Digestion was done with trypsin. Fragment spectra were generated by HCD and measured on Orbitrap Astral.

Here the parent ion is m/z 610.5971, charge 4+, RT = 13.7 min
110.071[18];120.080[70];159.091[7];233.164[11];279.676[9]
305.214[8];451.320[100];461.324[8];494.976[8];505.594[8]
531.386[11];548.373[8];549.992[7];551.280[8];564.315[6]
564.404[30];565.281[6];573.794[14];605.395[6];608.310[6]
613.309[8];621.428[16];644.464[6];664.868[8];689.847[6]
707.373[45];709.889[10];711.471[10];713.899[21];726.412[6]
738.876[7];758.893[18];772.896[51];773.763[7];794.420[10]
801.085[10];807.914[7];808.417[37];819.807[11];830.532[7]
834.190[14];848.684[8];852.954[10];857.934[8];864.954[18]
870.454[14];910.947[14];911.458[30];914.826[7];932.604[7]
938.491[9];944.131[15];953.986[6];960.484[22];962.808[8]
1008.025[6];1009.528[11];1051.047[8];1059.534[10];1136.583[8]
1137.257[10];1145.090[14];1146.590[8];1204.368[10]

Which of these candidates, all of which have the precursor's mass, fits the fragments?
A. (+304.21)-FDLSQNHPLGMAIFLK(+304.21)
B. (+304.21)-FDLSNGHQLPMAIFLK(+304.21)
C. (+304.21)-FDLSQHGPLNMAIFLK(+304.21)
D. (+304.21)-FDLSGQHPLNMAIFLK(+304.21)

It is A, (+304.21)-FDLSQNHPLGMAIFLK(+304.21).

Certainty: very strong, 99%
Ions assigned:
110.071  Imm-H
120.080  Imm-F
305.214  intact tag
451.320  y1
564.404  y2
565.281  b7-NH3²⁺
573.794  b7²⁺
613.309  b8-H2O²⁺
707.373  b10²⁺
711.471  y3
772.896  b11²⁺
808.417  b12²⁺
864.954  b13²⁺
938.491  b14²⁺
1009.528  b6
1146.590  b7